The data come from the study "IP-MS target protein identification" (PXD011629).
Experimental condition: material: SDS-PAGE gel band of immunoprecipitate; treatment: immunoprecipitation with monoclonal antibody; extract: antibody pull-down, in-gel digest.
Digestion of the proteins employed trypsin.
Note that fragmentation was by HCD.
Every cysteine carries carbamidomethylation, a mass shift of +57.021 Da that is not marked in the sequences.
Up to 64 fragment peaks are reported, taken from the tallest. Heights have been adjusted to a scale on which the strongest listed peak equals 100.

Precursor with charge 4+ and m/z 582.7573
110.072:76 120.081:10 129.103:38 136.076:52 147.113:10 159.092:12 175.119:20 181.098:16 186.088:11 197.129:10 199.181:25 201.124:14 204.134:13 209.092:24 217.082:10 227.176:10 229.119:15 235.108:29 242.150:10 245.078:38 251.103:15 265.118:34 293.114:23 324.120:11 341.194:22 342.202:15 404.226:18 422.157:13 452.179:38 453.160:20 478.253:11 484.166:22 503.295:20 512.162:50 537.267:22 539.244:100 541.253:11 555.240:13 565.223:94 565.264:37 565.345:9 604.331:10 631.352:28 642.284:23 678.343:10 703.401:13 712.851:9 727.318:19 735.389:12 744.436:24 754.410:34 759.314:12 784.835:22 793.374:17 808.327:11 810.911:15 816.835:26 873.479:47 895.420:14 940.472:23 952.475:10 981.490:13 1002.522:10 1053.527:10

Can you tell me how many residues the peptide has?
Number of residues: 19.

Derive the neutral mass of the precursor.
Applying (m/z − 1.00728) × 4 yields 2327.000 Da.

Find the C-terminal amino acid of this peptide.
The residue is lysine (K).

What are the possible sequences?
QPDELLDSM(ox)SDWCKEHHGK 99%

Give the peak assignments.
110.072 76 Imm-H
120.081 10 none
129.103 38 y1-H2O
136.076 52 none
147.113 10 y1
159.092 12 Imm-W
175.119 20 none
181.098 16 none
186.088 11 none
197.129 10 none
199.181 25 none
201.124 14 none
204.134 13 y2
209.092 24 b2-NH3
217.082 10 none
227.176 10 none
229.119 15 none
235.108 29 none
242.150 10 none
245.078 38 none
251.103 15 none
265.118 34 none
293.114 23 none
324.120 11 b3-NH3
341.194 22 y3
342.202 15 internal LLD
404.226 18 none
422.157 13 none
452.179 38 b4-H2O
453.160 20 b4-NH3
478.253 11 y4
484.166 22 none
503.295 20 none
512.162 50 none
537.267 22 none
539.244 100 none
541.253 11 y8 2+
555.240 13 none
565.223 94 none
565.264 37 b5-H2O
565.345 9 none
604.331 10 none
631.352 28 none
642.284 23 y10 2+
678.343 10 b6-H2O
703.401 13 none
712.851 9 none
727.318 19 y12-CH4SO 2+
735.389 12 y6
744.436 24 none
754.410 34 none
759.314 12 y12 2+
784.835 22 y13-CH4SO 2+
793.374 17 b7-H2O
808.327 11 none
810.911 15 none
816.835 26 y13 2+
873.479 47 none
895.420 14 y7
940.472 23 none
952.475 10 none
981.490 13 none
1002.522 10 none
1053.527 10 none

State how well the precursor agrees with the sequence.
Theoretical m/z 582.7559; mass error +2.3 ppm.

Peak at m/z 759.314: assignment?
m/z 759.314, ion y12 2+, the last 12 residues (SMSDWCKEHHGK), charge 2+.

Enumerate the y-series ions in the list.
y1, y2, y3, y4, y6, y7, y8, y10, y12 and y13.

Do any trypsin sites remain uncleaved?
1 missed: after K14.